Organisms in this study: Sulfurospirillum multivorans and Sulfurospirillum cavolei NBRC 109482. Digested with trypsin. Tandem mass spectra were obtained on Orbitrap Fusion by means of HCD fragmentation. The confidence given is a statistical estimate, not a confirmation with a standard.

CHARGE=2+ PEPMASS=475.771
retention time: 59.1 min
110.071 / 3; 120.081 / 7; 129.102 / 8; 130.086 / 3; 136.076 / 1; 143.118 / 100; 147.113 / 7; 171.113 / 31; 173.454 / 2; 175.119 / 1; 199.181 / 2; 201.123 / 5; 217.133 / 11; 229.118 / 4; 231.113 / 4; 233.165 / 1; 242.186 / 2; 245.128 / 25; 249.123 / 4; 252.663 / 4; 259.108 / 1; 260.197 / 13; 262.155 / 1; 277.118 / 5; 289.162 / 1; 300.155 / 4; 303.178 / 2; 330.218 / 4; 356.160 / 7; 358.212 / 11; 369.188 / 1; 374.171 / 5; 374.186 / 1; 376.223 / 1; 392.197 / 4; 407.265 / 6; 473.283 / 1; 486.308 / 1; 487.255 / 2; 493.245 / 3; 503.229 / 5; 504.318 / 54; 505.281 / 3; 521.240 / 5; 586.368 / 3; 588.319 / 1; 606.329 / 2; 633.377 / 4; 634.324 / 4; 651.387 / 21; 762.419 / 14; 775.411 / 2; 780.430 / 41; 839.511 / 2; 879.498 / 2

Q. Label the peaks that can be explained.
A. 147.113 is y1+ +K | 260.197 is y2+ +I | 407.265 is y3+ +F | 504.318 is y4+ +P | 252.663 is y4++ | 651.387 is y5+ +F | 780.430 is y6+ +E | 879.498 is y7+ +V | 171.113 is b2+ +AV | 300.155 is b3+ +E | 129.102 is y1-H2O+ | 130.086 is y1-NH3+ | 242.186 is y2-H2O+ | 486.308 is y4-H2O+ | 762.419 is y6-H2O+ | 143.118 is a2+ | 201.123 is internal VE-CO | 217.133 is internal FP-CO | 229.118 is internal VE | 245.128 is internal FP | 249.123 is internal EF-CO | 259.108 is internal EF-H2O | 277.118 is internal EF | 356.160 is internal EFP-H2O | 358.212 is internal PFI | 374.171 is internal EFP | 392.197 is internal FPF | 505.281 is internal FPFI | 521.240 is internal EFPF | 120.081 is F immonium

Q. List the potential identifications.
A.
1) AVEFPFIK | 99%

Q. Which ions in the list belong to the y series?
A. y1, y2, y3, y4, y5, y6 and y7.

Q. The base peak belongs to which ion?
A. m/z 143.118, ion a2+, the first 2 residues (AV), charge 1+, minus CO.

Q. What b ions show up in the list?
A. b2 and b3.